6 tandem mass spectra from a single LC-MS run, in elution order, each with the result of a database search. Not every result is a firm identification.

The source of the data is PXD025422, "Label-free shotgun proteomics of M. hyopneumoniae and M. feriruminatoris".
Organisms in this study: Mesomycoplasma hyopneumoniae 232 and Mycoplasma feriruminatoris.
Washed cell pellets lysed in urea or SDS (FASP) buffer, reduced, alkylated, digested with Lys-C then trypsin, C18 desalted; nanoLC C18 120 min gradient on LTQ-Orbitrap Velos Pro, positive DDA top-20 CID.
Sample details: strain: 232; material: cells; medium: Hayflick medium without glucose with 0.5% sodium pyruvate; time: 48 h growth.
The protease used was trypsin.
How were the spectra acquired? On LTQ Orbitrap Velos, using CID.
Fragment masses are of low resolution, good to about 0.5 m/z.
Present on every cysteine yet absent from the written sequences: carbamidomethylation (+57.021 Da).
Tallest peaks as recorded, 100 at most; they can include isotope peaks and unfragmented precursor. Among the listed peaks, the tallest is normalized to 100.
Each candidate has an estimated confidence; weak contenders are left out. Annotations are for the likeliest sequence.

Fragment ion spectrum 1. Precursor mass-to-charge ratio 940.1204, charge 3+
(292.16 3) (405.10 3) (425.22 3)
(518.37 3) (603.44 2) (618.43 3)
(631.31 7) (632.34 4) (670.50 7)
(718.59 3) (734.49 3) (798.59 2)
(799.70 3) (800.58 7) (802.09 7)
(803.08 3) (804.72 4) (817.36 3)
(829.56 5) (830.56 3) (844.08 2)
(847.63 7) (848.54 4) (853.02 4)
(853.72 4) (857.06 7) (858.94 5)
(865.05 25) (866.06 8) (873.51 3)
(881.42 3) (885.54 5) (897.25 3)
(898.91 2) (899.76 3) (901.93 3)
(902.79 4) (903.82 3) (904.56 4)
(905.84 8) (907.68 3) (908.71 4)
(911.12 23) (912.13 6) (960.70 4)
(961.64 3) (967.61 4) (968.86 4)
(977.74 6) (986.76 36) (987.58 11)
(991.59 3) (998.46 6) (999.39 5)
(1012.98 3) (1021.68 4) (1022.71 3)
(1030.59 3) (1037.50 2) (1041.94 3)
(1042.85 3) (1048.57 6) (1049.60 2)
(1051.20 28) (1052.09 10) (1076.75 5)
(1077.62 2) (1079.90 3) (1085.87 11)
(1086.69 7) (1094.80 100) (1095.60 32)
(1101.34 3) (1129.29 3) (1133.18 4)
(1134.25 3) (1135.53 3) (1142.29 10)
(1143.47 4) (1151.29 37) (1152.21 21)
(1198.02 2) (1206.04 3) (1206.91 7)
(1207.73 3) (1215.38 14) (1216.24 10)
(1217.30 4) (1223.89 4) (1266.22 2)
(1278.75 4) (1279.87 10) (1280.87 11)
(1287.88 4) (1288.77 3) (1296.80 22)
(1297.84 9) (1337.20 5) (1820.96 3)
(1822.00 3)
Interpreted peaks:
y5	618.43
y7	817.36
y8	904.56
y9	991.59
y10	1048.57
y19	1820.96
y19++	911.12
y20++	967.61
y21++	1051.20
y22++	1094.80
y23++	1151.29
y24++	1215.38
y25++	1296.80
b4	518.37
b6	718.59
b7	885.54
b8	998.46
y10-H2O	1030.59
y23-H2O++	1142.29
y22-H2O++ or y22-NH3++	1085.87
y13 or b25++	1279.87
y10 13C	1049.60
y19 13C	1822.00
Top candidate: LIYQLSELPGTSAQGSSGSSAQTEQIK plus a calcium ion in place of two protons (+37.947 Da), site not determined
Est. probability: 0.90
Precursor neutral mass: 2817.339 Da

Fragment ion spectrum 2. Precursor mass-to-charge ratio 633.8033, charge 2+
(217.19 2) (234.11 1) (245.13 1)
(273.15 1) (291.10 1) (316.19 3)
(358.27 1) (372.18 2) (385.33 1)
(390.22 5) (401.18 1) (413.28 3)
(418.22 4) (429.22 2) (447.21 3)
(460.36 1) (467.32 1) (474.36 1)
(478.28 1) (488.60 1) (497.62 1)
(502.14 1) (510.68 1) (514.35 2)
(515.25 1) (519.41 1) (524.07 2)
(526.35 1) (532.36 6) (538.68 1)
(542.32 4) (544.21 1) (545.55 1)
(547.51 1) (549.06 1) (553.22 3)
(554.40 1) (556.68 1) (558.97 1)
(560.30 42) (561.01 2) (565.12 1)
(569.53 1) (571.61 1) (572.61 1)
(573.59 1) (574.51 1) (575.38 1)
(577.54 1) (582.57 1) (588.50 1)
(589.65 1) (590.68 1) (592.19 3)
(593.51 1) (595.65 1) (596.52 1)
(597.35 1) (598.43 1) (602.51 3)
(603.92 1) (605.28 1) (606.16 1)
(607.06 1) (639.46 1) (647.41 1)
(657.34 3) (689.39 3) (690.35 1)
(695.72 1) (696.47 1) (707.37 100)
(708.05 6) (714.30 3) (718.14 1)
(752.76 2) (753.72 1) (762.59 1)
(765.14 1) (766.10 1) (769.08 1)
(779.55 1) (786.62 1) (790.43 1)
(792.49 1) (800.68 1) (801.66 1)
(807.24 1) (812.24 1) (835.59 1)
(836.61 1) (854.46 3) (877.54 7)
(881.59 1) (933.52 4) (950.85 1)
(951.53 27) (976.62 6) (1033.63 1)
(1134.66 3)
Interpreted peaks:
y4	390.22
y5	553.22
y7	707.37
y8	854.46
y9	951.53
b3	316.19
b4	413.28
b5	560.30
b6	657.34
b7	714.30
b8	877.54
b9	976.62
b11	1134.66
y6-H2O	592.19
y7-H2O	689.39
y9-H2O	933.52
b5-H2O	542.32
a5	532.36
y5 13C	554.40
Top candidate: SDIPFPGYVGTN
Est. probability: 0.99
Precursor neutral mass: 1265.592 Da

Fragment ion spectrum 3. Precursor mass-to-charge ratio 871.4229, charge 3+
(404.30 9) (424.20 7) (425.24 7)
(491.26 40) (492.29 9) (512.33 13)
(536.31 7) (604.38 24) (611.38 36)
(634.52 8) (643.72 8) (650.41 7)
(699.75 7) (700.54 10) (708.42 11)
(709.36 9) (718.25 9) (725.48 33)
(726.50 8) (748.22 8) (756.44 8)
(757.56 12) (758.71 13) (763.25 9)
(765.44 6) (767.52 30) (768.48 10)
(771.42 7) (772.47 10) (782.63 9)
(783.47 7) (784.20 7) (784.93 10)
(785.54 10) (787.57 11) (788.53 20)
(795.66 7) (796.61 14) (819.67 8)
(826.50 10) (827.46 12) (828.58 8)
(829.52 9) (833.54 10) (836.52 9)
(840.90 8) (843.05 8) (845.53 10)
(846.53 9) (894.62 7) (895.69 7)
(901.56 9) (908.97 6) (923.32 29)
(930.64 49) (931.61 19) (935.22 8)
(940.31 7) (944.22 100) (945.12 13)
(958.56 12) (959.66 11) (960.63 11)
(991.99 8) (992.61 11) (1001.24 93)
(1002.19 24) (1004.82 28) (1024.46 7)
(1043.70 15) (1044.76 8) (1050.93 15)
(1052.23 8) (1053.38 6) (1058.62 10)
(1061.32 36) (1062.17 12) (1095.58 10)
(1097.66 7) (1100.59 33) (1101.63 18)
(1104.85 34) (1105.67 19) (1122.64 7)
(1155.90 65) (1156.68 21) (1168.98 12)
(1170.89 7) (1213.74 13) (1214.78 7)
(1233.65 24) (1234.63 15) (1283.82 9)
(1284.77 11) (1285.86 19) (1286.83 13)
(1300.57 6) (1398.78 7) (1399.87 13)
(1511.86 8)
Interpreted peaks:
y3	404.30
y4	491.26
y5	604.38
y6	767.52
y7	930.64
y8	1043.70
y9	1100.59
y10	1213.74
y15++	895.69
y16++	944.22
y17++	1001.24
y18++	1050.93
y20++	1155.90
b5	512.33
b6	611.38
b12	1300.57
b13++	700.54
b15++	785.54
b19++	1061.32
b20++	1104.85
b21++	1168.98
b22++	1233.65
y16-H2O++	935.22
b7-H2O	708.42
y4 13C	492.29
y6 13C	768.48
y7 13C	931.61
y8 13C	1044.76
y9 13C	1101.63
y10 13C	1214.78
Top candidate: DGEPIVN[+0.9840]PSQDM[+15.9949]VLGLYYLSQEK
Est. probability: 0.60
Alternatives: DGEPIVNPSQ[+0.9840]DM[+15.9949]VLGLYYLSQEK (confidence 0.25); DGEPIVNPSQDM[+15.9949]VLGLYYLSQEK isolated at M+1 (confidence 0.05)
Precursor neutral mass: 2611.247 Da

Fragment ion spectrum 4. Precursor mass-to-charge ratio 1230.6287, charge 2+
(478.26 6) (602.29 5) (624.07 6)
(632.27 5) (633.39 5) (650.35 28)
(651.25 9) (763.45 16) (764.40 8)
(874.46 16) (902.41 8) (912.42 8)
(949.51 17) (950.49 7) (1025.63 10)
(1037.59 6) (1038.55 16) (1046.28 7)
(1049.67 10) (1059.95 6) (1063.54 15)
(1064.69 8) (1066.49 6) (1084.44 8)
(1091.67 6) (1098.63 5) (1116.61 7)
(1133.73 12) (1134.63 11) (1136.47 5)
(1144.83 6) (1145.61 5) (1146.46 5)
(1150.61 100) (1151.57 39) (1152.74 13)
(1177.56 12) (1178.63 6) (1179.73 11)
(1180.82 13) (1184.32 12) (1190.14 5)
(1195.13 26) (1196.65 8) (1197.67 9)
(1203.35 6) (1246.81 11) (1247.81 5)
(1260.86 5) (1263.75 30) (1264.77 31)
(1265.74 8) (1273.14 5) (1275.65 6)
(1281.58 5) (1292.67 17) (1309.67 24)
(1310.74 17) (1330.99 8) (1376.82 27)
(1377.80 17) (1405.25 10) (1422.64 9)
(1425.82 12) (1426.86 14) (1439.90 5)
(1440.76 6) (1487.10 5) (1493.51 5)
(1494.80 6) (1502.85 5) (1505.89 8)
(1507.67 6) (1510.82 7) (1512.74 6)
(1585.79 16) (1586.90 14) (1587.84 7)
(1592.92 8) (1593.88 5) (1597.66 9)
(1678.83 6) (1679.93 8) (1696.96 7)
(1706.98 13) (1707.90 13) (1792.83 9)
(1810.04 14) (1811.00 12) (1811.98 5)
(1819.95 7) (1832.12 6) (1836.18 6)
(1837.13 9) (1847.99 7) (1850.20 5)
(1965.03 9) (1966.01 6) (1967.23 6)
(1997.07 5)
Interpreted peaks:
y6	650.35
y7	763.45
y9	949.51
y10	1063.54
y11	1150.61
y12	1263.75
y13	1376.82
y14	1505.89
y15	1592.92
y16	1706.98
y18	1965.03
y21++	1144.83
b11	1196.65
b12	1309.67
b14	1510.82
b15	1597.66
b16	1696.96
b17	1810.04
b5-NH3	478.26
b10-NH3	1066.49
b12-NH3	1292.67
b16-H2O	1678.83
b16-NH3	1679.93
b17-NH3	1792.83
b19-NH3	1997.07
y6 13C	651.25
y7 13C	764.40
y9 13C	950.49
y10 13C	1064.69
y11 13C	1151.57
b12 13C	1310.74
y13 13C	1377.80
y15 13C	1593.88
y16 13C	1707.90
b17 13C	1811.00
y18 13C	1966.01
Top candidate: GNPILEENSEIISNSVLGFNGQK isolated at M+1
Est. probability: 0.99
Precursor neutral mass: 2459.243 Da (M+1 peak)

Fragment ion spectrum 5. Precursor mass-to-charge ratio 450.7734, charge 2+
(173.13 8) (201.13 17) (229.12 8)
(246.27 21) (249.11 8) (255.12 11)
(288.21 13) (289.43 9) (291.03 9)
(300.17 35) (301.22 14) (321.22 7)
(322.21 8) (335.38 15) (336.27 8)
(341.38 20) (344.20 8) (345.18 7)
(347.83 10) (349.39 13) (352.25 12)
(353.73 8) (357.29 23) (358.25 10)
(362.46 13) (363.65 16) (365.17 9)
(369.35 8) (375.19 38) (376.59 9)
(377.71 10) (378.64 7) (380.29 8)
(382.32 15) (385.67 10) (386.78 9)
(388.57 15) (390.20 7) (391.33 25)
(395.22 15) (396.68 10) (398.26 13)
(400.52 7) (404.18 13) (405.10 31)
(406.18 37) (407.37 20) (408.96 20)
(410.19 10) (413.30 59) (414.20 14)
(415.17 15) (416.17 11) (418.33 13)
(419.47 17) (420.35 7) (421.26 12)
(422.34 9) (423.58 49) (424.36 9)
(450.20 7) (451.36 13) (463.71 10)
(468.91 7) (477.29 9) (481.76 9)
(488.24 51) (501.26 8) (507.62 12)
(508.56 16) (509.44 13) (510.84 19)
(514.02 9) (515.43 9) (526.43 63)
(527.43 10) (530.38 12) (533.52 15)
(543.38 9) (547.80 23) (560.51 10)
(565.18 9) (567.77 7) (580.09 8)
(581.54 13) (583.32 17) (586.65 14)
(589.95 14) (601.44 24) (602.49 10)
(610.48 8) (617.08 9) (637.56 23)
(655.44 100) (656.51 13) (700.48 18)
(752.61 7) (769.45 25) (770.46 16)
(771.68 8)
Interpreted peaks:
y3	375.19
y4	488.24
y5	601.44
y6	700.48
b2	201.13
b3	300.17
b4	413.30
b5	526.43
b6	655.44
b7	769.45
y2-NH3	229.12
a2	173.13
b4 13C	414.20
b5 13C	527.43
y5 13C	602.49
b6 13C	656.51
Top candidate: SLVLLENI
Est. probability: 0.99
Precursor neutral mass: 899.532 Da

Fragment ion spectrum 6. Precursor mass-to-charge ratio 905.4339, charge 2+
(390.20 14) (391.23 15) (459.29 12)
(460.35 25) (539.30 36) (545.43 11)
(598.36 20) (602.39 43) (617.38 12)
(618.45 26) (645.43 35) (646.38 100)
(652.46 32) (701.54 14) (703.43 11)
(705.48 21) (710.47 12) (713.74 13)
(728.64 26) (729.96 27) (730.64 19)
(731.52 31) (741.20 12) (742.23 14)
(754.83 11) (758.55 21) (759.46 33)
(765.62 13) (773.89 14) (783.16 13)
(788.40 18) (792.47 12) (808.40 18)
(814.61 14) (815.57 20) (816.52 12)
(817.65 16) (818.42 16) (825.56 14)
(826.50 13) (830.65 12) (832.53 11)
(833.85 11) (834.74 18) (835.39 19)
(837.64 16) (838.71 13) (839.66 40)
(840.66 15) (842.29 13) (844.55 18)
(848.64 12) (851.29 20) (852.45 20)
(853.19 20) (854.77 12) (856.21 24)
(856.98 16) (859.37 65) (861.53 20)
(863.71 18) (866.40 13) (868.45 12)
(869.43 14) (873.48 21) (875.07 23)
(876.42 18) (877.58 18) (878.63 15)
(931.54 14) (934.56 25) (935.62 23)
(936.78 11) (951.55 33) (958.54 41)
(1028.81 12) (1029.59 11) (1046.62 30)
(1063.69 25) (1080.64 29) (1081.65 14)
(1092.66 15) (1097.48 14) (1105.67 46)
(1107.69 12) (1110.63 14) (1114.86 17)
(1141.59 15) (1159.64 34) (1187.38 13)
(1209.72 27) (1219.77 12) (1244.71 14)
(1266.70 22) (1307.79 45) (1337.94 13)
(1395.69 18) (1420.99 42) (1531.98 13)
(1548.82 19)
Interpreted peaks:
y3	390.20
y6	730.64
y7	859.37
y8	958.54
y9	1105.67
b3	391.23
b6	705.48
b7	852.45
b8	951.55
b9	1080.64
b11	1307.79
b12	1420.99
b13	1548.82
b5-NH3	617.38
b7-NH3	835.39
b8-NH3	934.56
b9 13C	1081.65
Top candidate: NYIENAFVENILQEN
Est. probability: 0.99
Precursor neutral mass: 1808.853 Da